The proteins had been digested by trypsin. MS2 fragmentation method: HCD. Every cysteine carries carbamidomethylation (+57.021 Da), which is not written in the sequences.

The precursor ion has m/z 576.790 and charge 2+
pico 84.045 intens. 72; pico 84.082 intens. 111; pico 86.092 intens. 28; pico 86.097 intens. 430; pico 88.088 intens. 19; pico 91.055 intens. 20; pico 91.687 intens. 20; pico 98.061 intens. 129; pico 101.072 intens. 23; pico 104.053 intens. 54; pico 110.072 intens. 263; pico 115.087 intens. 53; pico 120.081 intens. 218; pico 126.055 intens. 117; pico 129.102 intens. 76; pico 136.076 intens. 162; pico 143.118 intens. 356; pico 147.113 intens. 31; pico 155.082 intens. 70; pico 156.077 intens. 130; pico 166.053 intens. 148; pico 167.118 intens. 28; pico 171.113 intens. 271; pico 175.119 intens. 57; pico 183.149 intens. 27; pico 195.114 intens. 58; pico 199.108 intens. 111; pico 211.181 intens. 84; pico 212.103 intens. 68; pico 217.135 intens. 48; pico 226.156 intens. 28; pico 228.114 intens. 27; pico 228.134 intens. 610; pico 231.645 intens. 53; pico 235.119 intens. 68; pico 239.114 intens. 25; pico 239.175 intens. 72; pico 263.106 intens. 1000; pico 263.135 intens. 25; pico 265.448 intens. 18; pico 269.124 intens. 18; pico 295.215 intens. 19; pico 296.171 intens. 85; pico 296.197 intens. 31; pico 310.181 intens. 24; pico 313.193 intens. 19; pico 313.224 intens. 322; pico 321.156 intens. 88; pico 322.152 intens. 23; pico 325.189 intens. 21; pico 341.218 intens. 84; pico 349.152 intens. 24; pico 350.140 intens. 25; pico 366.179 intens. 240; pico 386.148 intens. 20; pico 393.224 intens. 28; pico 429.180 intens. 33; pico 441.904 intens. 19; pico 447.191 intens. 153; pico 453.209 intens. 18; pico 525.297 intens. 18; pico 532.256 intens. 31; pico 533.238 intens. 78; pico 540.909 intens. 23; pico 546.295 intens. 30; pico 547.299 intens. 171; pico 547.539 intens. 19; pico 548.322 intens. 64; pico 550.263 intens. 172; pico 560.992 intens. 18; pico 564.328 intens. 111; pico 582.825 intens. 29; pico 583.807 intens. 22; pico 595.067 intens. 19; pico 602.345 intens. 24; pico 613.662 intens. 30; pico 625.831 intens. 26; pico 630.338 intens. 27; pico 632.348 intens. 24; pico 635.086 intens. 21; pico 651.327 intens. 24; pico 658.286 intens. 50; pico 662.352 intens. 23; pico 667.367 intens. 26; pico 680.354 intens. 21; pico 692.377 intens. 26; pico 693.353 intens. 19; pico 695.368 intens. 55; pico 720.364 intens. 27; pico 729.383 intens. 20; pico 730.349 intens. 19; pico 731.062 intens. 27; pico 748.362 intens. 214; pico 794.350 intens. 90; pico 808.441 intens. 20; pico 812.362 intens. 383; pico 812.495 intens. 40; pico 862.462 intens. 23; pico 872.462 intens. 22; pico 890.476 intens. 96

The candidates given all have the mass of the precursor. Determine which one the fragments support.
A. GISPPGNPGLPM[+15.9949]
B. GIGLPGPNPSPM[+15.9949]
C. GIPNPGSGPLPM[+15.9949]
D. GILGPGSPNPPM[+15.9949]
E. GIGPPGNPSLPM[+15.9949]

Choice B (GIGLPGPNPSPM[+15.9949]).

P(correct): 0.99
Fragment matches: 86.097 [imm L/I] | 104.053 [imm M] | 143.118 [a2] | 155.082 [int PG] | 166.053 [y1] | 171.113 [b2] | 199.108 [y2-CH4SO] | 212.103 [int PN] | 228.134 [b3] | 263.106 [y2] | 269.124 [int GPN] | 313.224 [a4] | 325.189 [int GLPG] | 341.218 [b4] | 350.140 [y3] | 366.179 [int PGPN] | 429.180 [y4-H2O] | 447.191 [y4] | 550.263 [int PGPNPS] | 658.286 [y6] | 748.362 [y8-CH4SO] | 794.350 [y8-H2O] | 812.362 [y8] | 872.462 [b10-H2O] | 890.476 [b10]